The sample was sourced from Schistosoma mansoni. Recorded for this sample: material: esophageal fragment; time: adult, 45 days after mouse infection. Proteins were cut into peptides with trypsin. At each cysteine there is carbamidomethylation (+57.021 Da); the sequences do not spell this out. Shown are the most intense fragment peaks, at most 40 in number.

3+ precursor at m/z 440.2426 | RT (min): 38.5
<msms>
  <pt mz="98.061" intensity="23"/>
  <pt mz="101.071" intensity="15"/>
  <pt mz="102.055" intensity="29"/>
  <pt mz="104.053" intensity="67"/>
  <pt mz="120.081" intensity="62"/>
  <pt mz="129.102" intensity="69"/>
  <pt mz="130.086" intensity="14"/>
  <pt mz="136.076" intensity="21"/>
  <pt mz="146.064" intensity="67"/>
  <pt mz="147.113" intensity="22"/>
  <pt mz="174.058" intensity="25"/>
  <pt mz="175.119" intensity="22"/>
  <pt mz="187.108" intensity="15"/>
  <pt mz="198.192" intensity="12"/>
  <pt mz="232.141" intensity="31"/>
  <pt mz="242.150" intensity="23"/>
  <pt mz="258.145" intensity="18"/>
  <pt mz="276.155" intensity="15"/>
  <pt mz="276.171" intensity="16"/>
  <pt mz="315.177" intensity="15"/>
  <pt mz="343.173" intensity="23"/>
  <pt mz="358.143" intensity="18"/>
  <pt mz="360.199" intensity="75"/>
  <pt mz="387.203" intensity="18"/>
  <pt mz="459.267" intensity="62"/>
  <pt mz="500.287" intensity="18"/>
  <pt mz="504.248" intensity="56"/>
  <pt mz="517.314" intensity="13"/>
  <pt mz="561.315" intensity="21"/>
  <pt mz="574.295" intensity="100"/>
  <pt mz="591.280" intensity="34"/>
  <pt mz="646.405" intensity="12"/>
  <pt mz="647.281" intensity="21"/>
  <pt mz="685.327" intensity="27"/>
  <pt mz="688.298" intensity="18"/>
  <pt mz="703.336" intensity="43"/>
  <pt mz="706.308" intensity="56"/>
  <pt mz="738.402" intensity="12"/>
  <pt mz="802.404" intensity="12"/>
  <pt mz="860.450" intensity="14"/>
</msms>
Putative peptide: FKLQVEDVQGR
How sure: confident
Modifications: none
Elemental formula: C58H95N17O18
Precursor error: +1.4 ppm
Intensity explained: 47%
Bonds covered: 8 of 10
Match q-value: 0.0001
Fragment ions: 101.071 -> Q immonium, 102.055 -> E immonium, 120.081 -> F immonium, 175.119 -> y1, 232.141 -> y2, 242.150 -> int. LQ, 276.171 -> b2, 343.173 -> y3-NH3, 360.199 -> y3, 459.267 -> y4, 500.287 -> b4-NH3, 517.314 -> b4, 574.295 -> y5, 685.327 -> y6-H2O, 703.336 -> y6, 802.404 -> y7, 860.450 -> b7